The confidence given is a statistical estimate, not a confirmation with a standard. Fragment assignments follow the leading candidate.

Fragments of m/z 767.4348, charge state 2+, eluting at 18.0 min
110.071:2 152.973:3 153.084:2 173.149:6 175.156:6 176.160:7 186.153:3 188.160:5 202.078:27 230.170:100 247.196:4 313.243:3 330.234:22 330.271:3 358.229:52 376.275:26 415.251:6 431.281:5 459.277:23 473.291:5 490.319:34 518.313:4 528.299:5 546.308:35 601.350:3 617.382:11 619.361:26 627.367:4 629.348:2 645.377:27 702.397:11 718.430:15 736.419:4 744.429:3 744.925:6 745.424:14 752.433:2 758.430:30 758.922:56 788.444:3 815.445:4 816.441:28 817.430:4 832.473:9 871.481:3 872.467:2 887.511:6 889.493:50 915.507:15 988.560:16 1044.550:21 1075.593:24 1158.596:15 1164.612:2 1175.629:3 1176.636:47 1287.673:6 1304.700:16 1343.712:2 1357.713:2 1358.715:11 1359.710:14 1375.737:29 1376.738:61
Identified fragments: {"376.275": "y1", "490.319": "y2", "619.361": "y3", "718.430": "y4", "832.473": "y5", "889.493": "y6", "988.560": "y7", "1075.593": "y8", "1176.636": "y9", "358.229": "b1", "459.277": "b2", "546.308": "b3", "645.377": "b4", "702.397": "b5", "816.441": "b6", "915.507": "b7", "1044.550": "b8", "1158.596": "b9", "473.291": "y2-NH3", "601.350": "y3-H2O", "815.445": "y5-NH3", "871.481": "y6-H2O", "872.467": "y6-NH3", "528.299": "b3-H2O", "627.367": "b4-H2O", "330.234": "a1", "431.281": "a2", "518.313": "a3", "617.382": "a4", "788.444": "a6", "887.511": "a7", "758.430": "parent-H2O^2", "758.922": "parent-NH3^2", "230.170": "intact tag"}
Peptide: [+229.1629]-QTSVGNVENK[+229.1629] [firm, 99%]
Modifications: a TMT 6/10/11-plex tag on the N-terminus and a TMT 6/10/11-plex tag on K10; Monoisotopic mass: 1532.8564 Da; Intensity explained: 74%; Termini: one end was not made by the enzyme; Order not fixed by the main ion series: none

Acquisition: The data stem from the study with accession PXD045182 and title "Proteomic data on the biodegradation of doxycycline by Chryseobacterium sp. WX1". The material is from Chryseobacterium sp. P567. Sample conditions: strain: WX1; material: cells; time: 24 h; medium: doxycycline degradation medium. The sample was digested using trypsin. Instrument = Orbitrap Exploris 480; fragmentation = HCD.